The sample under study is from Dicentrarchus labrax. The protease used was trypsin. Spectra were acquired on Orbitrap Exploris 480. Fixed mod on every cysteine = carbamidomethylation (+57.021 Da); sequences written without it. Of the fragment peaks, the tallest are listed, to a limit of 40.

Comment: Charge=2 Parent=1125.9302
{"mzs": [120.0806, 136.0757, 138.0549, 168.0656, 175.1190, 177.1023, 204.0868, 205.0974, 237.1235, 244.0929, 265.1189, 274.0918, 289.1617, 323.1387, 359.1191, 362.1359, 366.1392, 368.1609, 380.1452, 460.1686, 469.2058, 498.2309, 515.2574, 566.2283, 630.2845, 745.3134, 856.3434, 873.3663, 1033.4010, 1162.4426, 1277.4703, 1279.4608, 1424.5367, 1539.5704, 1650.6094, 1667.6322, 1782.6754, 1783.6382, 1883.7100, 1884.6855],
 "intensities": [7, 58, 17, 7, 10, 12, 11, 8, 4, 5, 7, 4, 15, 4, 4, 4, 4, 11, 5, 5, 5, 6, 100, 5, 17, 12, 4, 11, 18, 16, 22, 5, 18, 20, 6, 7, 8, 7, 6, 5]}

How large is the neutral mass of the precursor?
2249.846 Da, the result of (m/z minus 1.00728) times 2.

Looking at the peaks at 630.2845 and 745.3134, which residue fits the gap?
It works out to 115.0289, which fits aspartate (D) (residue mass 115.0269).

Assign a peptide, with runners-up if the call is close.
GFYTDQDFDECQDDPENR
Chance of being right: 99%
Next best: n/a

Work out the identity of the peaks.
| m/z | ion |
|---|---|
| 515.2574 | y4 |
| 136.0757 | imm Y |
| 1277.4703 | y10 |
| 1539.5704 | y12 |
| 1033.4010 | y8 |
| 1424.5367 | y11 |
| 630.2845 | y5 |
| 1162.4426 | y9 |
| 289.1617 | y2 |
| 177.1023 | a2 |
| 745.3134 | y6 |
| 873.3663 | y7 |
| 368.1609 | b3 |
| 175.1190 | y1 |
| 205.0974 | b2 |
| 265.1189 | int YT |
| 120.0806 | imm F |
| 1667.6322 | y13 |
| 498.2309 | y4-17 |
| 1650.6094 | y13-17 |
| 1883.7100 | y15 |
| 244.0929 | int DQ |
| 469.2058 | b4 |
| 460.1686 | int TDQD |
| 380.1452 | int YTD |
| 566.2283 | b5-18 |
| 237.1235 | int YT-28 |
| 362.1359 | int YTD-18 |
| 359.1191 | int DQD |
| 856.3434 | y7-17 |

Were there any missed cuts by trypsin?
None were missed.